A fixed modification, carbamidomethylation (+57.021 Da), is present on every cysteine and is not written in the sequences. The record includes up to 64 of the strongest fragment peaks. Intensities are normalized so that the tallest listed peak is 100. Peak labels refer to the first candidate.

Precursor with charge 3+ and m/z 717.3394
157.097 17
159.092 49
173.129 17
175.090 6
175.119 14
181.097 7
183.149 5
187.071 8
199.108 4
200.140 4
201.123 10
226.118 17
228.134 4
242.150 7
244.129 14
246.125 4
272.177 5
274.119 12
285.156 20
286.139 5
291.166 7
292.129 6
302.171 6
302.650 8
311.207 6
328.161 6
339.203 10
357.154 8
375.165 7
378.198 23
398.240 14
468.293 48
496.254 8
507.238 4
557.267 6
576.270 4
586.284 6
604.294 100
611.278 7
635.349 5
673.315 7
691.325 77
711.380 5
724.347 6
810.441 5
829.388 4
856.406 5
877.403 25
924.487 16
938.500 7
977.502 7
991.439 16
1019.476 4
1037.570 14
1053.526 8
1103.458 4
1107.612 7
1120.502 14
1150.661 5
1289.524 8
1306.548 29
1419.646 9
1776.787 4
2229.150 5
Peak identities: y3 291.17, y4 378.20, y5 507.24, y6 604.29, y6++ 302.65, y7 691.33, y8 877.40, y9 991.44, y10 1120.50, y12 1306.55, y13 1419.65, b2 157.10, b3 244.13, y6-H2O 586.28, y7-H2O 673.32, y10-NH3 1103.46, y12-NH3 1289.52, y16-NH3 1776.79, b3-H2O 226.12, b4-H2O 339.20, SI-CO internal 173.13, GE internal 187.07, SI internal 201.12, SW-CO internal 246.13, SW internal 274.12, SIT internal 302.17, TSW-H2O internal 357.15, TSW internal 375.17, imm. W 159.09
Best candidate: GVSITSWLGEENWSPESGSK [0.99]
Modified residues: none
Molecular formula: C94H140N24O34
Theoretical neutral mass: 2148.9964 Da
Mass error: -0.0 ppm
Bonds covered: 12 of 19
Protein: phosphoenolpyruvate carboxykinase (GTP) (NEMVEDRAFT_v1g103590, A7S418)
Taxon: Nematostella vectensis
Precursor neutral mass: 2148.996 Da
Order not fixed by the main ion series: G1-V2, I4-W7, G9-E10, G18-K20

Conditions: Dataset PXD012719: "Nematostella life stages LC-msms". Source species: Nematostella vectensis. For digestion, trypsin was used. Mass spectrometer: Q Exactive. Fragment m/z values are singly charged equivalents where a charge could be assigned, and as recorded otherwise.